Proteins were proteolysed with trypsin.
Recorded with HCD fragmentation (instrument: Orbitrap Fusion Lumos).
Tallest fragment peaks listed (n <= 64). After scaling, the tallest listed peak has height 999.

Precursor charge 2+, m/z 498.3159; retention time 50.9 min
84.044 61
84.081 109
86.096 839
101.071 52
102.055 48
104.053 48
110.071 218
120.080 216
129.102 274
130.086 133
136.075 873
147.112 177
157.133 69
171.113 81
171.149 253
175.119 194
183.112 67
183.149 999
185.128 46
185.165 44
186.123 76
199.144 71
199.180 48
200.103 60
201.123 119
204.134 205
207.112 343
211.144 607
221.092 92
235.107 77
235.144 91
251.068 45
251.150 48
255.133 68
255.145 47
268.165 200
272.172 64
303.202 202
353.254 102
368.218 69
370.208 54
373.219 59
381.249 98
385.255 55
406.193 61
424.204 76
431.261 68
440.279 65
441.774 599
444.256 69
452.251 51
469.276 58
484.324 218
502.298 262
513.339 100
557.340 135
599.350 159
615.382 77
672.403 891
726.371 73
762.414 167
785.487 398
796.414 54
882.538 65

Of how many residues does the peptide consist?
10 residues.

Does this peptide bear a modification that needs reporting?
No, none.

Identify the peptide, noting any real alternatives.
LPLGIAQVGK - 99%

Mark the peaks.
84.044 [imm Q-17]; 84.081 [imm K-17]; 86.096 [imm L/I]; 101.071 [imm Q]; 129.102 [y1-18]; 130.086 [y1-17]; 147.112 [y1]; 157.133 [int IA-28]; 171.113 [int LG]; 183.149 [a2]; 185.128 [int IA]; 186.123 [y2-18]; 200.103 [int AQ]; 204.134 [y2]; 211.144 [b2]; 268.165 [int PLG]; 303.202 [y3]; 353.254 [a4]; 370.208 [int GIAQ]; 381.249 [b4]; 431.261 [y4]; 441.774 [y9^2]; 502.298 [y5]; 615.382 [y6]; 672.403 [y7]; 785.487 [y8]; 882.538 [y9]

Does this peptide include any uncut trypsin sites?
Zero missed sites.